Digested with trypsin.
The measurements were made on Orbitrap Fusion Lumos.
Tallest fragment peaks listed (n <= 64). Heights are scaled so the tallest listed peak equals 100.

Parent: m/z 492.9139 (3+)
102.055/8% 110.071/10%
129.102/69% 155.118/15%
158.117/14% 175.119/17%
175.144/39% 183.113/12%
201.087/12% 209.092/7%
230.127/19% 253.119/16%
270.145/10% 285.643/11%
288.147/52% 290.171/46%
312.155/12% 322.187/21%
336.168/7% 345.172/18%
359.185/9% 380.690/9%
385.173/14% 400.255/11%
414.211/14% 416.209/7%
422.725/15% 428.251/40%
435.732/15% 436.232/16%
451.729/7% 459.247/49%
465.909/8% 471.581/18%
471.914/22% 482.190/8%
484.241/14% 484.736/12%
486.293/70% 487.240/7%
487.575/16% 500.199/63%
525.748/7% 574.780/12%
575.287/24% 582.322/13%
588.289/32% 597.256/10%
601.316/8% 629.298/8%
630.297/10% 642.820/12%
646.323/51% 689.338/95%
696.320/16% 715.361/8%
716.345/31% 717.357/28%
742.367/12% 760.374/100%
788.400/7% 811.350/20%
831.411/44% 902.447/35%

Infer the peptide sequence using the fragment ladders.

The precursor's neutral mass is 1475.720 Da, given m/z 492.9139 and charge 3+.

y ladder, starting at 19.018 for water plus a proton, read from the C-terminus:
y1 175.119: +156.101 = R
y2 322.187: +147.068 = F
y3 459.247: +137.060 = H
y4 588.289: +129.042 = E
y5 689.338: +101.049 = T
y6 760.374: +71.036 = A
y7 831.411: +71.037 = A
y8 902.447: +71.036 = A
Step from the final y ion to the whole peptide (MH+): 574.28 = an unassigned stretch

From the N-terminus, the b series, with one proton (1.007) as its origin:
b? 428.251: +427.244 = an unassigned stretch
b? 575.287: +147.036 = M(+15.99)
b? 646.323: +71.036 = A
b? 717.357: +71.034 = A
b? 788.400: +71.043 = A

Together the steps give {427.244}M[Oxidation]AAATEHFR, with each open stretch written as its mass.

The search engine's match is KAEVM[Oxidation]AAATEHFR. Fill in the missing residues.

427.244 Da is KAEV, whose residues add up to 427.243.
Calculated mass 1475.719 Da; observed 1475.720 Da.

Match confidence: 0.99
Ion assignments: 760.374 is y6; 689.338 is y5; 288.147 is b5²⁺; 646.323 is b6; 459.247 is y3; 831.411 is y7; 428.251 is b4; 902.447 is y8; 588.289 is y4; 717.357 is b7; 575.287 is b5; 471.914 is precursor-CH4SO³⁺ iso1; 322.187 is y2; 230.127 is y3²⁺; 345.172 is y5²⁺; 471.581 is precursor-CH4SO³⁺; 175.119 is y1; 582.322 is b6-CH4SO; 183.113 is b2-NH3; 201.087 is internal AE; 312.155 is b3-NH3; 574.780 is y10²⁺; 742.367 is y6-H2O; 400.255 is a4; 285.643 is y4-H2O²⁺; 110.071 is imm H; 630.297 is y11-H2O²⁺; 380.690 is y6²⁺; 359.185 is b7²⁺; 102.055 is imm E; 629.298 is b6-NH3; 416.209 is y7²⁺; 788.400 is b8; 336.168 is y5-H2O²⁺; 487.240 is precursor-NH3³⁺; 451.729 is y8²⁺